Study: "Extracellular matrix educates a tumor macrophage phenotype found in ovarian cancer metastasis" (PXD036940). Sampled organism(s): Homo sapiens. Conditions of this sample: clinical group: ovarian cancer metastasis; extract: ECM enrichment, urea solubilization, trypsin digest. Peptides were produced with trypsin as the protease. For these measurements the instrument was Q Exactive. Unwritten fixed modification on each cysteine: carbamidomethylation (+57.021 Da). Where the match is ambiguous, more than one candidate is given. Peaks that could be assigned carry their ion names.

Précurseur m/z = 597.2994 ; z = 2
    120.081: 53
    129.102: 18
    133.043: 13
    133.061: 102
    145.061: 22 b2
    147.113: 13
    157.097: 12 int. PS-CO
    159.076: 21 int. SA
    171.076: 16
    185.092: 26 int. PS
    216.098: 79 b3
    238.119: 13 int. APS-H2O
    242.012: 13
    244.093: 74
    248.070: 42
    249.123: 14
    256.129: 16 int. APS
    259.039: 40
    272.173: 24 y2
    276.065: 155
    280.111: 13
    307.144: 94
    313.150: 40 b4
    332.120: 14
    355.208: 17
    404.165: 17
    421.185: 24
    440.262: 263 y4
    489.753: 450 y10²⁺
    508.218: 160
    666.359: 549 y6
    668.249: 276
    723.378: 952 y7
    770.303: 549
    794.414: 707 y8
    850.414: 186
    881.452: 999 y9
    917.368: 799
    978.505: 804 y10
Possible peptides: {"SGAPSAGPEPAPR": "confident, 99%"}
Mods: none; Calculated mass: 1192.5836 Da; Precursor mass error: +0.5 ppm; Cleavages seen: 8 of 12; Protein match: Perilipin-1 (PLIN1, O60240); Species: Homo sapiens; Order taken from the database: S1-G2, P8-E9, P10-A11, P12-R13